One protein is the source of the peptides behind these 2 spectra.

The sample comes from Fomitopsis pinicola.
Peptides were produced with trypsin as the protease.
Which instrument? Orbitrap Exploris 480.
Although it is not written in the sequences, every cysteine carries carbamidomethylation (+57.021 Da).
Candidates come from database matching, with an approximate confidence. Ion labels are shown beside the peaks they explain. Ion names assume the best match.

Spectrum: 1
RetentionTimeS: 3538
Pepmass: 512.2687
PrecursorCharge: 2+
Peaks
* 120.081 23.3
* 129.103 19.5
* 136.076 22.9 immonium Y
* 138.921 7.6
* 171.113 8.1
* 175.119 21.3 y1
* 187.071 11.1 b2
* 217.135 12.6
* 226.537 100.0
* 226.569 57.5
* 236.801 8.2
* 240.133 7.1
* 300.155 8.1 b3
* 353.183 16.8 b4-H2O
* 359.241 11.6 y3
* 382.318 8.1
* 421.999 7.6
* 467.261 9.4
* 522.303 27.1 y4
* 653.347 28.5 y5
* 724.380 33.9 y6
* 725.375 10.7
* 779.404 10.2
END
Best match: EGLAMYLAR - firm, 99%

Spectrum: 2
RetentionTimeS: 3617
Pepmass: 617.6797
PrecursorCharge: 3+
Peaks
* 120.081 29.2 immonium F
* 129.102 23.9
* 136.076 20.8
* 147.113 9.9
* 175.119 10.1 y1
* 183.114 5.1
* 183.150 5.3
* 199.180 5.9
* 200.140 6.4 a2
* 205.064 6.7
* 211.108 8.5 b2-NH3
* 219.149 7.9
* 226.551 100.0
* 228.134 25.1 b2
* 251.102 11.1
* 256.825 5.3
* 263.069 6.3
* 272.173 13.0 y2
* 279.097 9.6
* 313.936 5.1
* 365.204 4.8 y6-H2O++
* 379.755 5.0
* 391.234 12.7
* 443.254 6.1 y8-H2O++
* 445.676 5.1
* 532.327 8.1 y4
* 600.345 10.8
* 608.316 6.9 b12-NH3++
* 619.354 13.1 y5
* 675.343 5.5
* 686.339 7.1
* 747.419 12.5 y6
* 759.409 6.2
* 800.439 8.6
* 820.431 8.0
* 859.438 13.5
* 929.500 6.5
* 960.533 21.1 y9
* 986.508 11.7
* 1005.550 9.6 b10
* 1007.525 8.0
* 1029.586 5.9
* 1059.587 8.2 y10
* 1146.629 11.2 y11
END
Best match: VQIINHSVGGVQSFIPR - firm, 99%

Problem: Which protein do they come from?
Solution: Nucleoporin (FOMPIDRAFT_98858, S8EKM3, Fomitopsis schrenkii).

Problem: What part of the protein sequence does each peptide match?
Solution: VQIINHSVGGVQSFIPR (250-266), EGLAMYLAR (682-690).

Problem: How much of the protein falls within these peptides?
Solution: The covered part amounts to 26 of 1357 residues (2%).